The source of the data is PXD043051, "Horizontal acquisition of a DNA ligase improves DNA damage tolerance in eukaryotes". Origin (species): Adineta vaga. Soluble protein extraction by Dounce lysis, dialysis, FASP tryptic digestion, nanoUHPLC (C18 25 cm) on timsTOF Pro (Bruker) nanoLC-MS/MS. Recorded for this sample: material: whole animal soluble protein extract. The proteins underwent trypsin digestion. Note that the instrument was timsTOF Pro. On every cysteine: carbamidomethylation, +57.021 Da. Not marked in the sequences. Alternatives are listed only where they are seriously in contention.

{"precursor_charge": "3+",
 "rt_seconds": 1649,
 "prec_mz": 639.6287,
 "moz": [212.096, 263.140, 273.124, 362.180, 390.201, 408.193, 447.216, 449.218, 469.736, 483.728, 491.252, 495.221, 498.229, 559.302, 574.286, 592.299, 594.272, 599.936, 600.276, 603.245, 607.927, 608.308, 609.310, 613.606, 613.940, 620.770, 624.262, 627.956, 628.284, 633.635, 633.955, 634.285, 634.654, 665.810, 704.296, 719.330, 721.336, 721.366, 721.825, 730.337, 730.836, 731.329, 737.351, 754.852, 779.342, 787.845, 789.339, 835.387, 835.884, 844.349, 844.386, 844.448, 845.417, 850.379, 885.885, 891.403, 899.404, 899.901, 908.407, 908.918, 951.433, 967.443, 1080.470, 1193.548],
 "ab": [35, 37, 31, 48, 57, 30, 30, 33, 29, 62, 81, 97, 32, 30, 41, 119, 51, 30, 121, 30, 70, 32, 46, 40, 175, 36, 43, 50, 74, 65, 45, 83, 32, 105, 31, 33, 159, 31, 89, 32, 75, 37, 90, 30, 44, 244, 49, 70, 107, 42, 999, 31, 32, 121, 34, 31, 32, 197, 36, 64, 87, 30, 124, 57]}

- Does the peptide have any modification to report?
  Nope.

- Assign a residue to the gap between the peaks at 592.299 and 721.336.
  A gap of 129.037 fits glutamate (E), residue mass 129.043.

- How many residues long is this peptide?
  Its length is 16 residues.

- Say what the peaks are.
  [(390.201, "y3+ +NEK"), (491.252, "y4+ +T"), (592.299, "y5+ +T"), (721.336, "y6+ +E"), (850.379, "y7+ +E"), (951.433, "y8+ +T"), (1080.470, "y9+ +E"), (1193.548, "y10+ +L"), (665.810, "y11++ +H"), (730.337, "y12++ +E"), (787.845, "y13++ +D"), (844.386, "y14++ +I"), (908.407, "y15++ +Q"), (483.728, "b8++"), (885.885, "b15++"), (574.286, "y5-H2O+"), (721.825, "y12-NH3++"), (779.342, "y13-NH3++"), (835.387, "y14-H2O++"), (835.884, "y14-NH3++"), (899.404, "y15-H2O++"), (899.901, "y15-NH3++"), (633.635, "prec-H2O+++"), (633.955, "prec-NH3+++"), (495.221, "int(IDEH)"), (634.285, "prec-NH3+++ M+1")]

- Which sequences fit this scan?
  TQIDEHLETEETTNEK (99%)

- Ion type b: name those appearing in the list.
  b8 and b15.

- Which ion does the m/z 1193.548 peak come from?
  For m/z 1193.548, the assignment is y10+: the last 10 residues (LETEETTNEK), charge 1+.

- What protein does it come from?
  Eukaryotic translation initiation factor 3 subunit A (EDS130_LOCUS12163, A0A814CT57, Adineta ricciae), residues 334 to 349; the same sequence is also encoded elsewhere (other genes: 5).